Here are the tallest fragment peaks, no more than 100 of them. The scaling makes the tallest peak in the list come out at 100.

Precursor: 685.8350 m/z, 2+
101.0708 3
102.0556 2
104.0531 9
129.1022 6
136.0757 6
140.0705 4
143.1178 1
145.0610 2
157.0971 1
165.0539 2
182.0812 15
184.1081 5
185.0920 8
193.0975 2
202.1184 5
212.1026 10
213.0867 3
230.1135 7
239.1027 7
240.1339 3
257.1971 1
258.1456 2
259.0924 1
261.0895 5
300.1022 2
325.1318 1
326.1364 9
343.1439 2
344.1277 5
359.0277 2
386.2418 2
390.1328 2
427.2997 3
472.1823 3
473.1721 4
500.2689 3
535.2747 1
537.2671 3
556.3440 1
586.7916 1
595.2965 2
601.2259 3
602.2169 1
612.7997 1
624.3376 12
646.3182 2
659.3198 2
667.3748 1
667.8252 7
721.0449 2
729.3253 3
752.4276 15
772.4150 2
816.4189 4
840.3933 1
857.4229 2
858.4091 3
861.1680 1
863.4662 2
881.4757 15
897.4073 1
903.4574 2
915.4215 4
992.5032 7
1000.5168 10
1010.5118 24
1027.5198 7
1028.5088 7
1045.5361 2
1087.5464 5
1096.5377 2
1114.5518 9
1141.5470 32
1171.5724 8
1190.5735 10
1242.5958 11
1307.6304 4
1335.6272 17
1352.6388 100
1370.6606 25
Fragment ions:
101.0708  a1
102.0556  Imm-E
104.0531  Imm-M
136.0757  Imm-Y
145.0610  internal SG
182.0812  y1
202.1184  a2
212.1026  b2-18
213.0867  b2-17
230.1135  b2
239.1027  y2
240.1339  internal EK-18
257.1971  internal KK
258.1456  internal EK
259.0924  internal EE
261.0895  internal ME
326.1364  y3
343.1439  b3-18
344.1277  b3-17
386.2418  internal EKK
390.1328  internal MEE
427.2997  internal KKGI
472.1823  b4-18
473.1721  b4-17
586.7916  b11-17^2+
595.2965  b11^2+
601.2259  b5-18
602.2169  b5-17
612.7997  y11-18^2+
624.3376  y6
729.3253  b6-18
752.4276  y7
857.4229  b7-18
858.4091  b7-17
863.4662  y8-18
881.4757  y8
915.4215  b8-17
992.5032  y9-18
1010.5118  y9
1027.5198  b9-18
1028.5088  b9-17
1045.5361  b9
1114.5518  b10-18
1141.5470  y10
1171.5724  b11-18
1242.5958  y11
1370.6606  p
Interpretation: QTMEEKKGISGY (prob. 99%)
Modifications: none; Molecular formula: C58H95N15O21S; Mass error: +0.5 ppm; Share of listed intensity explained: 59%; Bonds covered: 9 of 11; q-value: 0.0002; Source protein: Intraflagellar transport protein 81 homolog (IFT81, Q8WYA0); Protein's organism: Homo sapiens; Order not fixed by the main ion series: K7-I9

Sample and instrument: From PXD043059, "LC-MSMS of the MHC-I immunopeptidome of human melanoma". Species: Homo sapiens. Experimental condition: extract: MHC class I immunoprecipitated peptides. Peptides analyzed as is, no protease digest. Source instrument: orbitrap.